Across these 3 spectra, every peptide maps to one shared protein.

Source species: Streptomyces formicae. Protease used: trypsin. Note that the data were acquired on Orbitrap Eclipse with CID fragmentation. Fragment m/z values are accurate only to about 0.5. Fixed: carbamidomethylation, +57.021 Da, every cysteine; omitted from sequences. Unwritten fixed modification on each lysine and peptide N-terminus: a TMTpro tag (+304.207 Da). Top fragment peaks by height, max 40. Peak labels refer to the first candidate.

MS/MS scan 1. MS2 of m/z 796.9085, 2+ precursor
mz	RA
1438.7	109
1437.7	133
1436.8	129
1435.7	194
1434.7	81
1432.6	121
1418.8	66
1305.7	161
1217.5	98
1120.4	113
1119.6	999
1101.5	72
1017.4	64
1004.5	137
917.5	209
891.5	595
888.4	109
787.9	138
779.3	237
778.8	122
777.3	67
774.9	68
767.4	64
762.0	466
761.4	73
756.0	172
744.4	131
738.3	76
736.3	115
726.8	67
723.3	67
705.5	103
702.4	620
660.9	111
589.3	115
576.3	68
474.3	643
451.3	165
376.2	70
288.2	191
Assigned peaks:
m/z 1119.6: b8
m/z 474.3: y4
m/z 702.4: y6
m/z 891.5: b6
m/z 288.2: y2
m/z 1305.7: b10
m/z 787.9: precursor-H2O²⁺
m/z 1004.5: b7
m/z 589.3: y5
m/z 1120.4: b8 iso1
m/z 888.4: y8
m/z 705.5: b4
m/z 1217.5: y11
m/z 1101.5: b8-H2O
m/z 376.2: b1
m/z 576.3: b3
m/z 1418.8: b11
m/z 1017.4: y9
Interpretation: AAEEADLDGELR
Confidence in the match: high, 99%

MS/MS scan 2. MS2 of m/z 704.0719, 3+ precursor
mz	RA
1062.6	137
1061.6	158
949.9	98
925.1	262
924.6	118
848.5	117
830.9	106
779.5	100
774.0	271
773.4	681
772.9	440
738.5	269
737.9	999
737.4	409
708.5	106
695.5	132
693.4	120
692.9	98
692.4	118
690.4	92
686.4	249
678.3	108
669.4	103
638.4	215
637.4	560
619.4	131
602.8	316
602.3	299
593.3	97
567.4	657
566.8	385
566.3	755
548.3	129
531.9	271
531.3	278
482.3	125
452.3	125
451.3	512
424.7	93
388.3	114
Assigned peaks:
m/z 737.9: b12²⁺
m/z 566.3: y2
m/z 637.4: y3
m/z 451.3: y1
m/z 772.9: b13²⁺
m/z 566.8: b8²⁺
m/z 602.8: b9²⁺
m/z 531.3: b7²⁺
m/z 638.4: y3 iso1
m/z 1061.6: b7
m/z 619.4: y3-H2O
m/z 548.3: y2-H2O
m/z 452.3: y1 iso1
m/z 848.5: b5
m/z 708.5: y4
m/z 779.5: y5
m/z 692.9: b11-H2O²⁺
m/z 690.4: y4-H2O
Interpretation: STELINVAAQAAADK
Confidence in the match: high, 99%

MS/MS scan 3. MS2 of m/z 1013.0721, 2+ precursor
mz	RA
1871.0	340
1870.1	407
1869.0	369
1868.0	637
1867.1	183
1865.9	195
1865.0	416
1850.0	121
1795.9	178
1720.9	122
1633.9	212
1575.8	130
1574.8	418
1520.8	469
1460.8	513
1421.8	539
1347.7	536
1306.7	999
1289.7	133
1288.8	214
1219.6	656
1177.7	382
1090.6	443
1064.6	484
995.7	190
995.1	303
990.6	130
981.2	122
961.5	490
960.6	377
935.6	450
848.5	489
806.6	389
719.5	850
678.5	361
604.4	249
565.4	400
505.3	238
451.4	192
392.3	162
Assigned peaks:
m/z 1306.7: y8
m/z 719.5: b4
m/z 1219.6: b8
m/z 1421.8: y9
m/z 1347.7: b9
m/z 1460.8: b10
m/z 961.5: b6
m/z 848.5: b5
m/z 1064.6: y6
m/z 1520.8: y10
m/z 935.6: y5
m/z 1090.6: b7
m/z 1574.8: b11
m/z 565.4: y2
m/z 806.6: y4
m/z 1177.7: y7
m/z 678.5: y3
m/z 604.4: b3
m/z 505.3: b2
m/z 1288.8: y8-H2O
m/z 1633.9: y11
m/z 451.4: y1
m/z 392.3: b1
m/z 1575.8: b11 iso1
Interpretation: SIVDEIEEQLNK
Confidence in the match: high, 99%

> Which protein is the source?
Ribosomal silencing factor RsfS (rsfS, A0A291Q8A2).

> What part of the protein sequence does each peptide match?
STELINVAAQAAADK (7-21), SIVDEIEEQLNK (54-65), AAEEADLDGELR (136-147).

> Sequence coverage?
27% (39 of 147 residues).